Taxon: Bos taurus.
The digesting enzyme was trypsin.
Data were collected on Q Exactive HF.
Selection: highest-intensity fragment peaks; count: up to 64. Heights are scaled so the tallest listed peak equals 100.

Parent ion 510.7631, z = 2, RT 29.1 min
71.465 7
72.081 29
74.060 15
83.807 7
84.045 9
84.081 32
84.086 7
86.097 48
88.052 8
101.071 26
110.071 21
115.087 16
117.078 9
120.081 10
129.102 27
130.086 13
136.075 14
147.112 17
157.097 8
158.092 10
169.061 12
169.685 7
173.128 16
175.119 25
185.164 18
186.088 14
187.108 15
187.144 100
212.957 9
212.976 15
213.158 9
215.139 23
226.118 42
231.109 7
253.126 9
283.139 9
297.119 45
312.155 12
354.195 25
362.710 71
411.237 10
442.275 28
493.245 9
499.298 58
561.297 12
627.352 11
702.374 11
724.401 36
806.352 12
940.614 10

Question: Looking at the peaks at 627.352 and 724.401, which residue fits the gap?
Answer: It works out to 97.049, which fits proline (P) (residue mass 97.053).

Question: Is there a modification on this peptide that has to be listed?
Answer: Yes. To report: cyclisation to pyroglutamate on the N-terminus.

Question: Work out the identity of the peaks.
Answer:
a1+	84.045
L/I immonium	86.097
Q immonium	101.071
y1-NH3+	158.092
b2+	169.061
y1+	175.119
int GQP	283.139
b3+	297.119
y7-NH3++	354.195
y7++	362.710
y4+	442.275
y5+	499.298
y6+	627.352
y7+	724.401

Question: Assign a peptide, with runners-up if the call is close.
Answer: (-17.03)-QGQPQGPGLR
ID confidence: 0.99

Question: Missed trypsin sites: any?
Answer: Missed sites: 0.

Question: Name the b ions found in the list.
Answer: b2 and b3.